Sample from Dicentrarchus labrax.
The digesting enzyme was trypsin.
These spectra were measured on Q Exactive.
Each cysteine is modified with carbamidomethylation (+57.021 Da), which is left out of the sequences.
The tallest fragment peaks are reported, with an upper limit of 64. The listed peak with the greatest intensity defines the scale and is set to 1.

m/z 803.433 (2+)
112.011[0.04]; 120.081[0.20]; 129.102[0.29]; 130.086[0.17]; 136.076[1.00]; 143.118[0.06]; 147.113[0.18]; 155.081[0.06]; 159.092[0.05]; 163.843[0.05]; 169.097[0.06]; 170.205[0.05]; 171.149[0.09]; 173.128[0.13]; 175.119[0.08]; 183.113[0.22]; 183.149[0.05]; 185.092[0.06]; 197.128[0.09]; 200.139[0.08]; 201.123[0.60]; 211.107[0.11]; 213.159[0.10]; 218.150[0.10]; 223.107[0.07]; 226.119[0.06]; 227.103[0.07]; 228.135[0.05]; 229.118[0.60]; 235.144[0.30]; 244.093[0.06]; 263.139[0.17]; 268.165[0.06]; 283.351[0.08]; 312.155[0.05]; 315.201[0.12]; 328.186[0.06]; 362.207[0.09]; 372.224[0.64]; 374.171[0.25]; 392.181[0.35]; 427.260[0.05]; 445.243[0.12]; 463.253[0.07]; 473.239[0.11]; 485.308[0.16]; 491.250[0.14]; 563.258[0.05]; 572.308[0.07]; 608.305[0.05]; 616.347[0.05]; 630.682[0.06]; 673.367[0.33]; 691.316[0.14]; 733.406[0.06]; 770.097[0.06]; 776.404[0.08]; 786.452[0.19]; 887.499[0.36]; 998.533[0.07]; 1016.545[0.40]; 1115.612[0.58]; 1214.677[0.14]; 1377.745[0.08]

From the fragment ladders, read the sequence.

Precursor (2+) at m/z 803.433: neutral mass 1604.851 Da.

Reading from the C-terminal end, the y series starts at water plus a proton (19.018):
y1 147.113: +128.095 = K
y2 218.150: +71.037 = A
y3 315.201: +97.051 = P
y4 372.224: +57.023 = G
y5 485.308: +113.084 = L/I
y6 616.347: +131.039 = M
y7 673.367: +57.020 = G
y8 786.452: +113.085 = L/I
y9 887.499: +101.047 = T
y10 1016.545: +129.046 = E
y11 1115.612: +99.067 = V
y12 1214.677: +99.065 = V
y13 1377.745: +163.068 = Y
MH+ exceeds the last y ion by 228.11, corresponding to a gap that could be D + L/I, or E + V

b ions, from the N-terminus, starting at a proton (1.007):
b2 229.118: +228.111 = a gap that could be D + L/I, or E + V, or M + P
b3 392.181: +163.063 = Y
b4 491.250: +99.069 = V

These singly charged ions give only part of the sequence: [228.111 Da]YVVETLGMLGPAK. I and L are not distinguished.

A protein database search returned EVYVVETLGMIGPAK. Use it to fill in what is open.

The gap of 228.111 is EV, calculated 228.111.
The whole peptide comes to 1604.848 Da, against 1604.851 measured.

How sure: 99%
Explained peaks: y1-H2O+ 129.10, y1-NH3+ 130.09, immonium Y 136.08, y1+ 147.11, GP internal 155.08, PA internal 169.10, y2-H2O+ 200.14, a2+ 201.12, b2-H2O+ 211.11, y2+ 218.15, GPA internal 226.12, b2+ 229.12, VY-CO internal 235.14, VY internal 263.14, IGP internal 268.17, y3+ 315.20, VVE internal 328.19, VYV internal 362.21, y4+ 372.22, b3-H2O+ 374.17, b3+ 392.18, a4+ 463.25, b4-H2O+ 473.24, y5+ 485.31, b4+ 491.25, b5-H2O+ 572.31, y6+ 616.35, y7+ 673.37, y8+ 786.45, y9+ 887.50, y10-H2O+ 998.53, y10+ 1016.55, y11+ 1115.61, y12+ 1214.68, y13+ 1377.75